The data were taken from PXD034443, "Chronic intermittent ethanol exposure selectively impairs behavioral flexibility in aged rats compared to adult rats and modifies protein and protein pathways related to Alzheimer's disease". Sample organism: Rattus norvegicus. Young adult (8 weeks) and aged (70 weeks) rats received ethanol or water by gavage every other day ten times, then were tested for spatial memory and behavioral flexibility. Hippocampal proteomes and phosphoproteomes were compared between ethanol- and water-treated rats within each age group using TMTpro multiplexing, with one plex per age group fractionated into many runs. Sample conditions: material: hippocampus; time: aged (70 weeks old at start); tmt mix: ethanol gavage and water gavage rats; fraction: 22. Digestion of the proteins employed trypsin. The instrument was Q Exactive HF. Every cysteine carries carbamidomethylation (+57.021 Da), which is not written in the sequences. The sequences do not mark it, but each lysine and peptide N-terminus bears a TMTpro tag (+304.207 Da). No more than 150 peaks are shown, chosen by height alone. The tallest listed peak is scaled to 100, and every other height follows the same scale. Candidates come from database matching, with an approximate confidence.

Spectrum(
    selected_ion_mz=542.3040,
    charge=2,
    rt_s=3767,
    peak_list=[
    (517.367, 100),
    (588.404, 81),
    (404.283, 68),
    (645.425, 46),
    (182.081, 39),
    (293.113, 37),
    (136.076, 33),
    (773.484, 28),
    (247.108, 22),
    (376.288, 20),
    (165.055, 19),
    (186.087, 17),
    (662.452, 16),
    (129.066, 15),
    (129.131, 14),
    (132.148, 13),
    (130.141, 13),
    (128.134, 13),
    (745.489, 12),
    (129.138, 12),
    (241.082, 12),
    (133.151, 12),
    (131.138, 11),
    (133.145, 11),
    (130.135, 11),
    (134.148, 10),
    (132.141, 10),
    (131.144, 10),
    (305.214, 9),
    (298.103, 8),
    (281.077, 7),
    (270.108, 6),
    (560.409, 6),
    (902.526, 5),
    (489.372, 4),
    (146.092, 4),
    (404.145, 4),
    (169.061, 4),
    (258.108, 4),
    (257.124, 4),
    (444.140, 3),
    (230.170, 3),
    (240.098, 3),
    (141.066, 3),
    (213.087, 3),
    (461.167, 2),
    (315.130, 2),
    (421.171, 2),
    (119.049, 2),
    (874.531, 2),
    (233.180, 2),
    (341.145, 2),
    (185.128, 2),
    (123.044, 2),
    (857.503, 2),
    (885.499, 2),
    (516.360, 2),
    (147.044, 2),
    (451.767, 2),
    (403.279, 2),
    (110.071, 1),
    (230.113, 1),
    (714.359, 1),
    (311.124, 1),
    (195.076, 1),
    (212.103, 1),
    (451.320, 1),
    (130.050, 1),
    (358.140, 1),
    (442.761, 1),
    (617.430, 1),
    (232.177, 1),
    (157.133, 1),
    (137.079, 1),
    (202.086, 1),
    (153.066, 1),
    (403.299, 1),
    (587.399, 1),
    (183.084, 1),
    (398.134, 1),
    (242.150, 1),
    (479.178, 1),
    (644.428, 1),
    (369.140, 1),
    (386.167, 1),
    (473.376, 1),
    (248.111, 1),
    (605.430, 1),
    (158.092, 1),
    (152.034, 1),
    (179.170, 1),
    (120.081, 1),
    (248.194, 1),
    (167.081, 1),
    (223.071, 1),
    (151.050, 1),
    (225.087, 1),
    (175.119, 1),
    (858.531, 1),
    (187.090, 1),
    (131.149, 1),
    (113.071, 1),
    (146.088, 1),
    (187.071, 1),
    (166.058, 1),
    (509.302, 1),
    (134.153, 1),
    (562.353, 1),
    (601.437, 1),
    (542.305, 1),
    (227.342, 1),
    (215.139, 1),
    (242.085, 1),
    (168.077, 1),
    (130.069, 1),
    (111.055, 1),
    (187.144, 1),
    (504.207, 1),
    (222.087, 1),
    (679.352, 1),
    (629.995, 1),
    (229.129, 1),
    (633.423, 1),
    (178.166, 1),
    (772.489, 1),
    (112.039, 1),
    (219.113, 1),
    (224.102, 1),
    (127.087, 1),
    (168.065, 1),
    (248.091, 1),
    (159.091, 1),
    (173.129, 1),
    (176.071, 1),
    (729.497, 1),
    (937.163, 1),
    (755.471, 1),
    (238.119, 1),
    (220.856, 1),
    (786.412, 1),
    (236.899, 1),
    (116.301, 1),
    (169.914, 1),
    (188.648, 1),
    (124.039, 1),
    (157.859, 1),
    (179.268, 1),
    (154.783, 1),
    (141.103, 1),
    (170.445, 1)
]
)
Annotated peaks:
128.134 → tag reporter
129.066 → internal-AG
129.131 → tag reporter
129.138 → tag reporter
130.135 → tag reporter
130.141 → tag reporter
131.138 → tag reporter
131.144 → tag reporter
131.149 → tag reporter
132.141 → tag reporter
132.148 → tag reporter
133.145 → tag reporter
133.151 → tag reporter
134.148 → tag reporter
134.153 → tag reporter
136.076 → Y immonium
137.079 → Y immonium iso1
157.133 → internal-LA-CO
158.092 → internal-GQ-CO
182.081 → y1
183.084 → y1 iso1
185.128 → internal-LA
186.087 → internal-GQ
187.090 → internal-GQ iso1
230.113 → internal-QE-CO
240.098 → internal-QE-H2O
242.150 → internal-LAG
257.124 → internal-AGQ
258.108 → internal-QE
293.113 → y2-H2O
305.214 → whole tag
311.124 → y2
315.130 → internal-GQE
376.288 → a1
386.167 → internal-AGQE
404.283 → b1
421.171 → y3-H2O
479.178 → y4-NH3
489.372 → a2
517.367 → b2
542.305 → prec++
560.409 → a3
588.404 → b3
617.430 → a4
645.425 → b4
745.489 → a5
755.471 → b5-H2O
773.484 → b5
874.531 → a6
885.499 → b6-NH3
902.526 → b6
Suggested sequence: VLAGQEY
Confidence: 0.99
PTMs: only the fixed ones; Formula: C43[13C]7H79N9[15N]2O15; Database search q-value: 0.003; Source protein: Calcium/calmodulin-dependent protein kinase type II subunit alpha (Camk2a, P11275); Protein positions: 33-39; Species: Rattus norvegicus; Cleavage: one end was not made by the enzyme